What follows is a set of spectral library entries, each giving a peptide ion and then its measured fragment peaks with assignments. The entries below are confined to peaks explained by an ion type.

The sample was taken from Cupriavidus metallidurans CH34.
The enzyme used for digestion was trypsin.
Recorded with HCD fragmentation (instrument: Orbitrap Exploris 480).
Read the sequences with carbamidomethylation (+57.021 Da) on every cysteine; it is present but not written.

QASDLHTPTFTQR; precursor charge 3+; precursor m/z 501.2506
158.092 / 17.9 y(1)-NH3
175.119 / 100.0 y(1)
183.076 / 28.2 b(2)-NH3
286.149 / 13.1 y(2)-NH3
303.176 / 16.2 y(2)
317.648 / 17.2 b(6)-H2O^2+
384.151 / 26.6 b(4)-H2O
386.211 / 10.8 y(3)-H2O
404.223 / 29.8 y(3)
485.245 / 17.6 y(8)-H2O^2+
497.237 / 24.7 b(5)-H2O
542.285 / 10.4 y(9)-NH3^2+
551.295 / 29.1 y(4)
652.342 / 30.6 y(5)
749.395 / 75.7 y(6)
832.420 / 9.9 y(7)-H2O
850.431 / 18.8 y(7)
Match probability: 99%